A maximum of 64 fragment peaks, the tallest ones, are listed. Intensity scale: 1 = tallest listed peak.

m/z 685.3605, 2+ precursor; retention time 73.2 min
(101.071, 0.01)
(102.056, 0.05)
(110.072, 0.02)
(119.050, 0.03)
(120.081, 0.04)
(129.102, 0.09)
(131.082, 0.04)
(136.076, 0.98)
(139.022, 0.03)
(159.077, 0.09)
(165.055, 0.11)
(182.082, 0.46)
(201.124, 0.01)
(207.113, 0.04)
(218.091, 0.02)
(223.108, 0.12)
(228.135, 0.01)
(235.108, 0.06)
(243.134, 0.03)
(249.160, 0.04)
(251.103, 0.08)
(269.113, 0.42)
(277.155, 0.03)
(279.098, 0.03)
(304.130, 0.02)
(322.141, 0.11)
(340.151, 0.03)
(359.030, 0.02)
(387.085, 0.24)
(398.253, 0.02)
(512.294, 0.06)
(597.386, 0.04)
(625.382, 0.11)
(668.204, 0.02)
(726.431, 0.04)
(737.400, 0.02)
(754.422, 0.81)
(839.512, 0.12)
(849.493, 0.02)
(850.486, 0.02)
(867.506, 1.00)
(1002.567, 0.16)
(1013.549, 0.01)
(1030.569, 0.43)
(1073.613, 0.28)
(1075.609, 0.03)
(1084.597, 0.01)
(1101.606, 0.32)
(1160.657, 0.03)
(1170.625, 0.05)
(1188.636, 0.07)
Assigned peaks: y1+ at 182.082, y2+ at 269.113, y3+ at 340.151, b3+ at 398.253, b4+ at 512.294, b5+ at 625.382, b6+ at 754.422, b7+ at 867.506, b8+ at 1030.569, b9+ at 1101.606, b10+ at 1188.636, y2-H2O+ at 251.103, y3-H2O+ at 322.141, b6-NH3+ at 737.400, b7-H2O+ at 849.493, b7-NH3+ at 850.486, b8-NH3+ at 1013.549, b10-H2O+ at 1170.625, a5+ at 597.386, a6+ at 726.431, a7+ at 839.512, a9+ at 1073.613, int AS-CO at 131.082, int AS at 159.077, int YA-CO at 207.113, int IN at 228.135, int YA at 235.108, int LE at 243.134, int LY-CO at 249.160, int LY at 277.155, immonium Q at 101.071, immonium E at 102.056, immonium Y at 136.076
Matches:
- RQINLELYASY - very high
Monoisotopic mass: 1368.7038 Da | Mass error: +2.0 ppm | Matched intensity: 85% | Bonds covered: 8 of 10 | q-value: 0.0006 | Order taken from the database: R1-I3

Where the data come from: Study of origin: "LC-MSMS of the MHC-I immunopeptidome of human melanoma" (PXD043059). Species of origin: Homo sapiens. Sample conditions: extract: MHC class I immunoprecipitated peptides. Digestion protocol: none (no protease). MS instrument: orbitrap.